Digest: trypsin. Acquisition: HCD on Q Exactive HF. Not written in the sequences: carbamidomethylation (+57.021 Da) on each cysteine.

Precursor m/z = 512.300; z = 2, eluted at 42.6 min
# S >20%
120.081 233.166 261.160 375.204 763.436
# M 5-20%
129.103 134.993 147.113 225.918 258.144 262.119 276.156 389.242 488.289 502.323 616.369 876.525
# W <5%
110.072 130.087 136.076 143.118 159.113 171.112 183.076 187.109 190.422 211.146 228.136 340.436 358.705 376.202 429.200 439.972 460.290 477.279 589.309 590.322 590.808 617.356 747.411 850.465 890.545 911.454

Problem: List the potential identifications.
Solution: {"FIFNIIEK": "near certain, 99%"}

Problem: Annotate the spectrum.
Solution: 120.081 immonium F | 129.103 y1-H2O | 130.087 y1-NH3 | 147.113 y1 | 228.136 int NI | 233.166 a2 | 258.144 y2-H2O | 261.160 b2 | 262.119 int FN | 276.156 y2 | 375.204 int IFN | 389.242 y3 | 488.289 int IFNI | 502.323 y4 | 616.369 y5 | 763.436 y6 | 876.525 y7

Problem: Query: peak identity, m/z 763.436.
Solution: That peak, m/z 763.436, is y6: the last 6 residues (FNIIEK), charge 1+.

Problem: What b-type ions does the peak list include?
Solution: b2.

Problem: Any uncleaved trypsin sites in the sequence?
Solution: None present.

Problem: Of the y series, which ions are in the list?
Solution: y1, y2, y3, y4, y5, y6 and y7.